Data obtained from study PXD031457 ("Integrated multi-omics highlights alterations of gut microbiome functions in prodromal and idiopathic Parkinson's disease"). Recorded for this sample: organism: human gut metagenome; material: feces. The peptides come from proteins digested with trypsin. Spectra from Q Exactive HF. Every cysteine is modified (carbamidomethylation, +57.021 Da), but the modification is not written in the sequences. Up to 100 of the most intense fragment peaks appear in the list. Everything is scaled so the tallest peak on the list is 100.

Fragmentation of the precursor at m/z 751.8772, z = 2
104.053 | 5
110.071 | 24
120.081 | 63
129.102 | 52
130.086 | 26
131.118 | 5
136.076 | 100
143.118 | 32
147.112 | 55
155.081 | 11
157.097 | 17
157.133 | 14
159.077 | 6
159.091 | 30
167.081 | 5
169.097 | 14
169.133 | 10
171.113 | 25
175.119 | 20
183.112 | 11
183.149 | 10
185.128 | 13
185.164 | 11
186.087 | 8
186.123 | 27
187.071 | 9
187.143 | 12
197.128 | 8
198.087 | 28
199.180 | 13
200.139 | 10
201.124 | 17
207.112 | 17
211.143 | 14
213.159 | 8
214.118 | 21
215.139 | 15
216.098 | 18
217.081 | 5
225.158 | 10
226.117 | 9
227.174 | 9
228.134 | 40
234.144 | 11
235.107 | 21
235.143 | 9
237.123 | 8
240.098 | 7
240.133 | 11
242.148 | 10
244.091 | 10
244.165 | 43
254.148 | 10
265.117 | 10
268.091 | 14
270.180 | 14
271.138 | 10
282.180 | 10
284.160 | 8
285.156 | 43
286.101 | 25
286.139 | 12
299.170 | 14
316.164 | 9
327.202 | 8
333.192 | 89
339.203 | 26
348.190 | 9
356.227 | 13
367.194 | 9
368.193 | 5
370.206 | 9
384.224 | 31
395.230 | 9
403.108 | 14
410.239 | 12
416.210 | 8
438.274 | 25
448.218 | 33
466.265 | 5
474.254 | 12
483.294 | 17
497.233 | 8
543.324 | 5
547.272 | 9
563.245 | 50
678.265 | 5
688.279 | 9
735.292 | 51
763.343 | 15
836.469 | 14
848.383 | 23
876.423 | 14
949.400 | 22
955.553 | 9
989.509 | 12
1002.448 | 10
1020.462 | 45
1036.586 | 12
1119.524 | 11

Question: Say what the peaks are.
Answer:
- y1+, 147.112
- y2+, 333.192
- y3+, 448.218
- y4+, 563.245
- y5+, 678.265
- y6+, 735.292
- y7+, 848.383
- y9+, 1020.462
- y10+, 1119.524
- b2+, 157.097
- b3+, 270.180
- b4+, 384.224
- b5+, 483.294
- y1-NH3+, 130.086
- y2-NH3+, 316.164
- y9-H2O+, 1002.448
- b4-NH3+, 367.194
- b5-NH3+, 466.265
- a2+, 129.102
- a4+, 356.227
- GLN internal, 285.156
- IGD internal, 286.139
- LNV internal, 327.202
- GDN[Deamidated]D internal, 403.108
- imm(W), 159.091

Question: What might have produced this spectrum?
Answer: VGLNVATIGDN[Deamidated]DWK (very high, 99%)

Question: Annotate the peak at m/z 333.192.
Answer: m/z 333.192, ion y2+, the last 2 residues (WK), charge 1+.